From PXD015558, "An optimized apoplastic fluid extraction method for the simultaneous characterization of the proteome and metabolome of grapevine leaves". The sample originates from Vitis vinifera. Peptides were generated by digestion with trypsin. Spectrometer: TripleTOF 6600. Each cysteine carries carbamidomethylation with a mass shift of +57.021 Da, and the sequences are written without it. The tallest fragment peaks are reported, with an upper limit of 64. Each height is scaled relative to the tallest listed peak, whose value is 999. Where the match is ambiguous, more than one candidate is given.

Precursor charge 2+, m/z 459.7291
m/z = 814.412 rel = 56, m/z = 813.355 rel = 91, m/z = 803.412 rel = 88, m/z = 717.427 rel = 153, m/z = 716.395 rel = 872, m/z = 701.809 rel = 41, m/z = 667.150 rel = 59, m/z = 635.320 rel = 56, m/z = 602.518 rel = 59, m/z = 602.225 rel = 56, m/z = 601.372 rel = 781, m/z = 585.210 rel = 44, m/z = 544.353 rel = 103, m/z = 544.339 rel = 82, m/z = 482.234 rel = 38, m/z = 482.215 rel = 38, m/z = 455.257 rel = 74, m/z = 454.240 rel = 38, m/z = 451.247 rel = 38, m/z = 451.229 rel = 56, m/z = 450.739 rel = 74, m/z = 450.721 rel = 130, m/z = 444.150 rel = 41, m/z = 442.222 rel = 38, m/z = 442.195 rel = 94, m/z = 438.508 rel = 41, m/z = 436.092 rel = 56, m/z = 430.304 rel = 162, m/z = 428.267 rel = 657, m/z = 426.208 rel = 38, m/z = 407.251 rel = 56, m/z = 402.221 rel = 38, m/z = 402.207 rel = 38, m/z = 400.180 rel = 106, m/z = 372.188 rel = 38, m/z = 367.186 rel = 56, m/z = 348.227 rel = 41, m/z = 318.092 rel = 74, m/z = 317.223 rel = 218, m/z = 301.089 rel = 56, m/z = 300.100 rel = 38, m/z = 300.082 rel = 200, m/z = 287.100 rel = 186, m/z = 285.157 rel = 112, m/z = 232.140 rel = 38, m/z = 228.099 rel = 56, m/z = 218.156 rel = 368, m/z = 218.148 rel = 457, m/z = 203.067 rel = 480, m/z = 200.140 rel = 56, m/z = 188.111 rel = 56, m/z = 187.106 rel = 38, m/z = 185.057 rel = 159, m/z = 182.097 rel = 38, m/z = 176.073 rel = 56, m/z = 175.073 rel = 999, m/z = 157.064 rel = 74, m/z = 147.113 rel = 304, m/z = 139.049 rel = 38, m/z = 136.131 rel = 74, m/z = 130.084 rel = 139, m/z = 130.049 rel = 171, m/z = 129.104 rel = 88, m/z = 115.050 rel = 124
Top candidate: DSDGNLVAK 99%
Chemical formula: C37H63N11O16; Theoretical neutral mass: 917.4454 Da; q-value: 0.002; Neutral mass: 917.444 Da
Matched peaks:
a2 175.073
y7 716.395
y6 601.372
b2 203.067
y2 218.148
y1 147.113
y3 317.223
b3-H2O 300.082
internal-DGN 287.100
y4 430.304
b2-H2O 185.057
y1-NH3 130.084
precursor-H2O++ 450.721
internal-GNL 285.157
internal-DGNL 400.180
y1-H2O 129.104
y8 803.412
y5 544.339
b3 318.092
a2 iso1 176.073
y2-H2O 200.140
b3-H2O iso1 301.089
precursor-NH3++ 451.229
b6 602.225
b6-NH3 585.210
y8++ 402.221